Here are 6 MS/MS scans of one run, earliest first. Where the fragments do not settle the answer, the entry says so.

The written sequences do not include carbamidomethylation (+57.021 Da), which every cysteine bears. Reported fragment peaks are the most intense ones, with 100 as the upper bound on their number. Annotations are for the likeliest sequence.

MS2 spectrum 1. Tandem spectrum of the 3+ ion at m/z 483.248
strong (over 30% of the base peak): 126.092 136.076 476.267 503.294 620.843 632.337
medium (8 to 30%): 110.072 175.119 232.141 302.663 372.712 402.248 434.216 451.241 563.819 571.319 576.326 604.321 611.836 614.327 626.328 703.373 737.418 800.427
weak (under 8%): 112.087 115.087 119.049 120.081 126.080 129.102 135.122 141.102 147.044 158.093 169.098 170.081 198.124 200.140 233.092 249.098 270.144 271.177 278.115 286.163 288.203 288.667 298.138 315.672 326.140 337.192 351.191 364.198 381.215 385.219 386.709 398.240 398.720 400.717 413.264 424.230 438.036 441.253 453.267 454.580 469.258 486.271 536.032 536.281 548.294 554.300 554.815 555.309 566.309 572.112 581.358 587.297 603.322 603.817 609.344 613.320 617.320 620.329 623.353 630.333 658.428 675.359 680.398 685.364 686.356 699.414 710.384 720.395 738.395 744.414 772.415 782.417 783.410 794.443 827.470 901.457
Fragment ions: 175.12 y1 +R, 288.20 y2 +L, 402.25 y3 +N, 503.29 y4 +T, 632.34 y5 +E, 703.37 y6 +A, 800.43 y7 +P, 400.72 y7^2, 278.12 b2 +YN, 434.22 b3 +R, 158.09 y1-NH3, 271.18 y2-NH3, 385.22 y3-NH3, 486.27 y4-NH3, 614.33 y5-H2O, 685.36 y6-H2O, 782.42 y7-H2O, 298.14 int. PAE, 112.09 imm. R-NH3, 136.08 imm. Y
What it could be:
* YNRK(+86.00)PAETNLR (99%)
Calculated monoisotopic mass: 1446.7215 Da; Share of listed intensity explained: 40%; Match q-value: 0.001; Precursor neutral mass: 1446.722 Da

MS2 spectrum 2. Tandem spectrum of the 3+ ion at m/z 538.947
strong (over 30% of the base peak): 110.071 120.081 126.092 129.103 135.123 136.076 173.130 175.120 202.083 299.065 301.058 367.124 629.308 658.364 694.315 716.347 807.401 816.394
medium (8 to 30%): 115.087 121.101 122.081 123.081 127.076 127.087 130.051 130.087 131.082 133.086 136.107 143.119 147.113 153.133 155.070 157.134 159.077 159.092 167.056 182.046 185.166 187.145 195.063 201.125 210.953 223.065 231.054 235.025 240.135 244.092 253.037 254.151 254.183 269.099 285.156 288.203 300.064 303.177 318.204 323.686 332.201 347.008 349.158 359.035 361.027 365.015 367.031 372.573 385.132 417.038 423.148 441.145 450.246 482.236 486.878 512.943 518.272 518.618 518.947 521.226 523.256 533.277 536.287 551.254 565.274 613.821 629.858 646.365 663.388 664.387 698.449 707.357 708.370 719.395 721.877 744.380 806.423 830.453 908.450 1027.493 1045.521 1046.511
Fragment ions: 175.12 y1 +R, 303.18 y2 +Q, 450.25 y3 +F, 565.27 y4 +D, 694.32 y5 +E, 807.40 y6 +L, 908.45 y7 +T, 1045.52 y8 +H, 523.26 y8^2, 1027.49 y8-H2O, 533.28 prec-NH3^3, 110.07 imm. H, 120.08 imm. F
What it could be:
* KNK(+86.00)IHTLEDFQR (55%)
* K(+86.00)NKIHTLEDFQR (45%)
Source protein: 3-hydroxyacyl-CoA dehydrogenase type-2 (Hsd17b10, O08756); Location: 105-116; Precursor neutral mass: 1613.819 Da

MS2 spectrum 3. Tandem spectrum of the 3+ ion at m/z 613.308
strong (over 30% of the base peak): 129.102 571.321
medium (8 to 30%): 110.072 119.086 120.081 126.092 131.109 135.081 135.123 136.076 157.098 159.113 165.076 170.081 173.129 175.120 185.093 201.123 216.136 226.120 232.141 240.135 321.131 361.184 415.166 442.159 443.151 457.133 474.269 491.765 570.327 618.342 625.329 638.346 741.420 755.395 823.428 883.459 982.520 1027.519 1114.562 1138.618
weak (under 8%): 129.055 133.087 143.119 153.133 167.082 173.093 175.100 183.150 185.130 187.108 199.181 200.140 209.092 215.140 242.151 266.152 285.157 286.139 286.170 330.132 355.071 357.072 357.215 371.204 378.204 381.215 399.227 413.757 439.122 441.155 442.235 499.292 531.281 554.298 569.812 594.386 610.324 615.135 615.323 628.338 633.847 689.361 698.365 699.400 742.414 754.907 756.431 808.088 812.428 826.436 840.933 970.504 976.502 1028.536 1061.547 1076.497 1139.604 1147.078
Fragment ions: 175.12 y1 +R, 618.34 y5, 755.40 y6 +H, 378.20 y6^2, 826.44 y7 +A, 883.46 y8 +G, 442.24 y8^2, 982.52 y9 +V, 491.77 y9^2, 1138.62 y11 +GV, 569.81 y11^2, 633.85 y12^2 +Q, 698.37 y13^2 +E, 754.91 y14^2 +L, 812.43 y15^2 +D, 330.13 b2 +K(+86.00)D, 625.33 y12-NH3^2, 689.36 y13-H2O^2, 187.11 a1, 285.16 int. QGV, 110.07 imm. H
What it could be:
* K(+86.00)DLEQGVVGAHGLLCR (90%)
Calculated monoisotopic mass: 1836.9152 Da; Share of listed intensity explained: 22%; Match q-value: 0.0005; Source protein: Glyoxylate reductase/hydroxypyruvate reductase (Grhpr, Q91Z53); Location: 43-58; Precursor neutral mass: 1836.902 Da

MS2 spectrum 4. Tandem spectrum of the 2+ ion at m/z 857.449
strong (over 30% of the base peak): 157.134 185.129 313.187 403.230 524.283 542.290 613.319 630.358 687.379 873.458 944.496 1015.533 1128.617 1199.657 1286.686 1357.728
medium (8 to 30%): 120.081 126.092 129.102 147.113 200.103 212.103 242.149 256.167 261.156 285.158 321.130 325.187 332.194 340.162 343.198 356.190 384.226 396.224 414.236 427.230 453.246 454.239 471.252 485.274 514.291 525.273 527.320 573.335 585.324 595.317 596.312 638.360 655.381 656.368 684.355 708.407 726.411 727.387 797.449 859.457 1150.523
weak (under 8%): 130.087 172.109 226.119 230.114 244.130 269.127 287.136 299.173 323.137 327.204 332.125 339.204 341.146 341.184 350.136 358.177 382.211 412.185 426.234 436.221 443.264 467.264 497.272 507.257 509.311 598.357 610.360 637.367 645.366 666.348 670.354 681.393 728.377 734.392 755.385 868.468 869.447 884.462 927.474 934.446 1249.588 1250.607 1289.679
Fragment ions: 147.11 y1 +K, 261.16 y2 +N, 332.19 y3 +A, 403.23 y4 +A, 185.13 b2 +AL, 313.19 b3 +Q, 384.23 b4 +A, 471.25 b5 +S, 542.29 b6 +A, 655.38 b7 +L, 726.41 b8 +A, 797.45 b9 +A, 727.39 b15^2, 129.10 y1-H2O, 130.09 y1-NH3, 244.13 y2-NH3, 453.25 b5-H2O, 524.28 b6-H2O, 525.27 b6-NH3, 637.37 b7-H2O, 638.36 b7-NH3, 708.41 b8-H2O, 157.13 a2, 443.26 a5, 212.10 int. ASA-H2O, 230.11 int. ASA, 256.17 int. ALA, 269.13 int. QAS-H2O, 287.14 int. QAS, 327.20 int. ALAA, 343.20 int. ASAL
What it could be:
* ALQASALAAWGGK(+86.00)AANK (99%)
Calculated monoisotopic mass: 1712.8846 Da; Share of listed intensity explained: 34%; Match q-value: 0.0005; Source protein: Fructose-bisphosphate aldolase B (Aldob, Q91Y97); Location: 305-321; Precursor neutral mass: 1712.883 Da

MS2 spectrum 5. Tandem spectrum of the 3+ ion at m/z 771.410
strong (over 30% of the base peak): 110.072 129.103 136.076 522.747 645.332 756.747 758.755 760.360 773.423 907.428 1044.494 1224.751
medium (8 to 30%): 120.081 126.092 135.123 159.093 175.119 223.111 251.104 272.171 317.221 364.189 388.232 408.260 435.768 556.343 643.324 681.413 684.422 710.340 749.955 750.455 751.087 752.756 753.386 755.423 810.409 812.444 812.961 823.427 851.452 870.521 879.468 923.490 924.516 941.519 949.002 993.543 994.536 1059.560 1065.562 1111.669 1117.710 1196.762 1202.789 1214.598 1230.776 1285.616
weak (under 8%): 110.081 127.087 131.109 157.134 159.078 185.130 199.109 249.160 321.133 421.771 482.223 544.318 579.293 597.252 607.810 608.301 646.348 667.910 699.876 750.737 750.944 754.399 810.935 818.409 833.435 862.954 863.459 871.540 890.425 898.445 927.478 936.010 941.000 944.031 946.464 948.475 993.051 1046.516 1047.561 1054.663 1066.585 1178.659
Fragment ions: 175.12 y1 +R, 388.23 y3 +VN, 645.33 y5 +QE, 760.36 y6 +D, 907.43 y7 +F, 1044.49 y8 +H, 522.75 y8^2, 579.29 y9^2 +L, 1214.60 y10 +G, 607.81 y10^2, 1285.62 y11 +A, 643.32 y11^2, 879.47 y15^2, 185.13 b2 +LA, 949.00 y16-NH3^2, 157.13 a2, 544.32 int. PYVIA, 110.07 imm. H, 120.08 imm. F, 136.08 imm. Y
What it could be:
* LAK(+86.00)RPYVIAGLHFDQEVNR (99%)
Calculated monoisotopic mass: 2311.2073 Da; Share of listed intensity explained: 35%; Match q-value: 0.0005; Precursor neutral mass: 2311.208 Da

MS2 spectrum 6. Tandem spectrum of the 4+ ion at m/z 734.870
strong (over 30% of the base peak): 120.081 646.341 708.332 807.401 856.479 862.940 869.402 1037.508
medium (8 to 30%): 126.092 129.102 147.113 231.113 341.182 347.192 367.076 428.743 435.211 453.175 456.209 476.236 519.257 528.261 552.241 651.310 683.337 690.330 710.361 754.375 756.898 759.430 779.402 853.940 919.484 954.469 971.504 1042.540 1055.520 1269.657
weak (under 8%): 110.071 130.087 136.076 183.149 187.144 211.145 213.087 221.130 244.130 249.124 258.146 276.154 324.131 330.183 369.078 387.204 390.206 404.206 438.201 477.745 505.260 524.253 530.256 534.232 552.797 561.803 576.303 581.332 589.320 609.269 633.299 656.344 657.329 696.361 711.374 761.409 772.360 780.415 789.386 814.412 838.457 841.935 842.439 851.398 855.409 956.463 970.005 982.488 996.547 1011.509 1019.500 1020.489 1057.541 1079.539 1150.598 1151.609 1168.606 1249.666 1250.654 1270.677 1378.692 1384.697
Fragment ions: 147.11 y1 +K, 276.15 y2 +E, 347.19 y3 +A, 476.24 y4 +E, 589.32 y5 +L, 646.34 y6 +G, 759.43 y7 +L, 856.48 y8 +P, 428.74 y8^2, 971.50 y9 +D, 1042.54 y10 +A, 657.33 y12^2 +GK(+86.00), 324.13 b3 +EGH, 453.18 b4 +E, 552.24 b5 +V, 651.31 b6 +V, 708.33 b7 +G, 807.40 b8 +V, 404.21 b8^2, 954.47 b9 +F, 477.75 b9^2, 1055.52 b10 +T, 528.26 b10^2, 1168.61 b11 +I, 129.10 y1-H2O, 130.09 y1-NH3, 258.15 y2-H2O, 838.46 y8-H2O, 534.23 b5-H2O, 633.30 b6-H2O, 690.33 b7-H2O, 789.39 b8-H2O, 1037.51 b10-H2O, 519.26 b10-H2O^2, 1150.60 b11-H2O, 779.40 a8, 183.15 int. IP-CO, 211.15 int. IP, 213.09 int. PD, 221.13 int. FT-CO, 231.11 int. FT-H2O, 244.13 int. DK, 249.12 int. FT, 341.18 int. PDK, 456.21 int. PDKD, 581.33 int. PLGLEA, 110.07 imm. H, 120.08 imm. F, 1151.61 b11-H2O 13C
What it could be:
* EGHEVVGVFTIPDKDGK(+86.00)ADPLGLEAEK (70%)
* EGHEVVGVFTIPDK(+86.00)DGKADPLGLEAEK (25%)
Source protein: Cytosolic 10-formyltetrahydrofolate dehydrogenase (Aldh1l1, Q8R0Y6); Location: 22-48; Precursor neutral mass: 2935.451 Da

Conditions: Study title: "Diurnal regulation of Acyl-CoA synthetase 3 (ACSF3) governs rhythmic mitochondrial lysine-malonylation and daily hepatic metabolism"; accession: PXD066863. Origin (species): Mus musculus. Recorded for this sample: material: liver; genotype: Acsf3 knockdown (sh-Acsf3); time: 21 hour; extract: anti-malonyl-lysine antibody enrichment; spike-in: heavy SILAC liver reference mix. Digestion of the proteins employed trypsin. Note that the data were acquired on Orbitrap Exploris 480 with HCD fragmentation.